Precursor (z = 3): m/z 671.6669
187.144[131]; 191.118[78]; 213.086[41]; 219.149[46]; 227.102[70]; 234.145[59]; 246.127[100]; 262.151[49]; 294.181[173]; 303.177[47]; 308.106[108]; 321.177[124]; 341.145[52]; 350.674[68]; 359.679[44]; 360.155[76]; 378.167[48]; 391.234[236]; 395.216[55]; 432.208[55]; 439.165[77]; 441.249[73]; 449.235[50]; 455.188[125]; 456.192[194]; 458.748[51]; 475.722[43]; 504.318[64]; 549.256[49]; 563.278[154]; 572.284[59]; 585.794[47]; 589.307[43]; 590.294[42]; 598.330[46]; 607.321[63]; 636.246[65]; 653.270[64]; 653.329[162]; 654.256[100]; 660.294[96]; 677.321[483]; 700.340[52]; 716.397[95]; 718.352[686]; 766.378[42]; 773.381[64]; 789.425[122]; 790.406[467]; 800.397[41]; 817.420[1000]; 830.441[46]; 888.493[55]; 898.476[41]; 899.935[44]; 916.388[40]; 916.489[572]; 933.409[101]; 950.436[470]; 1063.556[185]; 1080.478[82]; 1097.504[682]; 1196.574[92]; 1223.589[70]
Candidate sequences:
  KGPYGSQVVFC[+57.0215]INNQSSK: 99%
Mods: carbamidomethylation on C11
Elemental formula: C87H137N25O28S
Theoretical neutral mass: 2011.9786 Da
Precursor error: +0.2 ppm
Intensity explained: 71%
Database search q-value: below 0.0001
From protein: alpha-amylase (CTHT_0020660, G0S3D9)
Taxon: Chaetomium thermophilum
Neutral mass: 2011.979 Da
Residues whose order the peaks leave open: K1-S6, S17-K18
Labelled peaks:
187.144[131] "?"; 191.118[78] "?"; 213.086[41] "?"; 219.149[46] "?"; 227.102[70] "?"; 234.145[59] "y2"; 246.127[100] "?"; 262.151[49] "?"; 294.181[173] "?"; 303.177[47] "?"; 308.106[108] "int. FC[+57.0215]"; 321.177[124] "y3"; 341.145[52] "?"; 350.674[68] "b7-H2O^2"; 359.679[44] "b7^2"; 360.155[76] "?"; 378.167[48] "?"; 391.234[236] "?"; 395.216[55] "?"; 432.208[55] "y4-NH3"; 439.165[77] "?"; 441.249[73] "?"; 449.235[50] "y4"; 455.188[125] "?"; 456.192[194] "?"; 458.748[51] "b9^2"; 475.722[43] "y8^2"; 504.318[64] "?"; 549.256[49] "y9^2"; 563.278[154] "y5"; 572.284[59] "b6-H2O"; 585.794[47] "?"; 589.307[43] "?"; 590.294[42] "b6"; 598.330[46] "?"; 607.321[63] "?"; 636.246[65] "?"; 653.270[64] "?"; 653.329[162] "?"; 654.256[100] "?"; 660.294[96] "y6-NH3"; 677.321[483] "y6"; 700.340[52] "b7-H2O"; 716.397[95] "?"; 718.352[686] "b7"; 766.378[42] "?"; 773.381[64] "y7-NH3"; 789.425[122] "a8"; 790.406[467] "y7"; 800.397[41] "b8-NH3"; 817.420[1000] "b8"; 830.441[46] "?"; 888.493[55] "a9"; 898.476[41] "b9-H2O"; 899.935[44] "?"; 916.388[40] "?"; 916.489[572] "b9"; 933.409[101] "y8-NH3"; 950.436[470] "y8"; 1063.556[185] "b10"; 1080.478[82] "y9-NH3"; 1097.504[682] "y9"; 1196.574[92] "y10"; 1223.589[70] "b11"

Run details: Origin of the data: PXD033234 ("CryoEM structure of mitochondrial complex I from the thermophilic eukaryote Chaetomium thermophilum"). The sample originates from Thermochaetoides thermophila. Mitochondrial complex I was purified from the thermophilic fungus Chaetomium thermophilum for a cryo-EM structure study. A single proteomic run checks the protein composition of the purified complex. Experimental condition: material: purified mitochondrial complex I. Digestion: trypsin. Fragmentation was carried out by HCD, with Orbitrap Fusion Lumos as the instrument.